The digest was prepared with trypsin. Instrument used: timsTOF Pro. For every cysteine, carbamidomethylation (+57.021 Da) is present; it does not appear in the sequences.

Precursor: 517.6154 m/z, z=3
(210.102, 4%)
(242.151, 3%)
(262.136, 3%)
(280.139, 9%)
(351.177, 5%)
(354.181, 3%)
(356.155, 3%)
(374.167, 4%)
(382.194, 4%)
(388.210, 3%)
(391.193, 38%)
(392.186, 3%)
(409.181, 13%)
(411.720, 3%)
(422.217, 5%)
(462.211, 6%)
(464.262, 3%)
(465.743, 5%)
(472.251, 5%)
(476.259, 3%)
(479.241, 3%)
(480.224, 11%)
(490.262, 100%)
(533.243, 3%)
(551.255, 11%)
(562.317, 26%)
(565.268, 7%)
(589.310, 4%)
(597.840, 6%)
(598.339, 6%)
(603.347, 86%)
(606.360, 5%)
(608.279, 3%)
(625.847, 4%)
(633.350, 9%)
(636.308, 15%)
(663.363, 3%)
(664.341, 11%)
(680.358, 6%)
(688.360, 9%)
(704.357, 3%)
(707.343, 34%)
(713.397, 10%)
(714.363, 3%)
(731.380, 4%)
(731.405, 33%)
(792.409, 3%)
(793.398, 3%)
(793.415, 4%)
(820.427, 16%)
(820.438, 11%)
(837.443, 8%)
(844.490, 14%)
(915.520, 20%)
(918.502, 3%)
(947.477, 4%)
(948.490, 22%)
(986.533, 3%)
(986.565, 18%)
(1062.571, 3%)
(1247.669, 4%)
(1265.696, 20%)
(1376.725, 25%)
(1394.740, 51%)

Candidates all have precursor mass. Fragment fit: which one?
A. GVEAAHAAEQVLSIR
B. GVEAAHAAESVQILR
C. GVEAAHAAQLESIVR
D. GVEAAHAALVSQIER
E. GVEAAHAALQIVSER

The answer is E. Count of matched b and y ions: 13 for A, 14 for B, 15 for C, 16 for D and 20 for E.

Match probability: 0.99
Peak assignments: y3 391.193 | y4 490.262 | y5 603.347 | y6 731.405 | y7 844.490 | y8 915.520 | y9 986.565 | y10 2+ 562.317 | y11 2+ 597.840 | y12 1265.696 | y12 2+ 633.350 | y13 1394.740 | b6 565.268 | b7 636.308 | b8 707.343 | b8 2+ 354.181 | b9 820.427 | b10 948.490 | b13 1247.669 | b14 1376.725 | y3-NH3 374.167 | y4-H2O 472.251 | y6-H2O 713.397 | y11-NH3 2+ 589.310 | b10-H2O 2+ 465.743 | b14-NH3 2+ 680.358 | int. LQ 242.151 | int. AAH 280.139 | int. AAHA 351.177 | int. EAAH 409.181 | y11 2+ isotope 598.339